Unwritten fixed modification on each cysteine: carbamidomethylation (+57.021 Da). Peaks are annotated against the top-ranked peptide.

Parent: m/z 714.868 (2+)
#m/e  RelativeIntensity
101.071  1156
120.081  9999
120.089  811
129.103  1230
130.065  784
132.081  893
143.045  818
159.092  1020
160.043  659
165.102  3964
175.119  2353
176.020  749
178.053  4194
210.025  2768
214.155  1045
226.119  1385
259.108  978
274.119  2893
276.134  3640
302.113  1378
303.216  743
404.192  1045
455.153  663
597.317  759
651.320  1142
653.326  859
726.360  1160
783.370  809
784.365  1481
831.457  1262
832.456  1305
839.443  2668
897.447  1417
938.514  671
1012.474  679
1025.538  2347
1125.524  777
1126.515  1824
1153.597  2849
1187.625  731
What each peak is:
* 303.216 = y2 +RK
* 597.317 = y4 +YM
* 726.360 = y5 +E
* 839.443 = y6 +L
* 938.514 = y7 +V
* 1025.538 = y8 +S
* 1153.597 = y9 +Q
* 276.134 = b2 +FQ
* 404.192 = b3 +Q
* 1126.515 = b9
* 129.103 = y1-H2O
* 259.108 = b2-NH3
* 101.071 = Imm-Q
* 120.081 = Imm-F
Putative peptide: FQQSVLEYMRK, probability 0.99
Calculated monoisotopic mass: 1427.7231 Da; Intensity explained: 46%; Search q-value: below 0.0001; Observed mass: 1427.721 Da; Order not shown by the fragments: F1-Q2, Y8-M9, R10-K11

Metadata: Species listed for the study: Leishmania tarentolae and Trypanosoma cruzi cruzi. Proteins were subjected to digestion with trypsin. Fragmentation by HCD; spectra measured on Q Exactive.